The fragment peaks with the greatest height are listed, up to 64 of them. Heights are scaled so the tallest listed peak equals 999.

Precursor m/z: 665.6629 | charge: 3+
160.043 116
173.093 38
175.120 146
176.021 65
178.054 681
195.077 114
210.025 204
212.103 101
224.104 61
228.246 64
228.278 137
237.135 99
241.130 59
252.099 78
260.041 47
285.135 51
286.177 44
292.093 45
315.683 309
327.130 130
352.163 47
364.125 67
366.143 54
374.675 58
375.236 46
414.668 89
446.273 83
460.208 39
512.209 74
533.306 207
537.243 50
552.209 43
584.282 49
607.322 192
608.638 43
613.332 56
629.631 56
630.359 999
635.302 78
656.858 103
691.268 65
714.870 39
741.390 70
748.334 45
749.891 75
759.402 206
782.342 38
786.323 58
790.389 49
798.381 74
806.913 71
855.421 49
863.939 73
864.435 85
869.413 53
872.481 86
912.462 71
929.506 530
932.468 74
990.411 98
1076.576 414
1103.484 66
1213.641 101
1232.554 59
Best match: (+57.02)-NPNNADVHFGLEPSASIR
Confidence: 70%
Marked peaks: 175.120: y1, 212.103: internal PN, 237.135: internal VH, 241.130: a2, 252.099: b2-NH3, 285.135: internal HF, 315.683: y6^2, 352.163: internal DVH, 366.143: b3-NH3, 375.236: y3, 446.273: y4, 460.208: b8^2, 512.209: internal PNNAD, 533.306: y5, 607.322: y11^2, 608.638: y17^3, 613.332: y6-NH3, 630.359: y6, 656.858: y12^2, 741.390: y7-H2O, 749.891: y14^2, 759.402: y7, 782.342: b7, 806.913: y15^2, 855.421: y16-NH3^2, 863.939: y16^2, 864.435: y16^2 M+1, 872.481: y8, 912.462: y17^2, 929.506: y9, 1076.576: y10, 1213.641: y11

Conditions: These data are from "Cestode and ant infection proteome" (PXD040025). Sampled organism(s): Temnothorax nylanderi. Protease used: trypsin. Fragmentation by HCD; spectra measured on Q Exactive HF.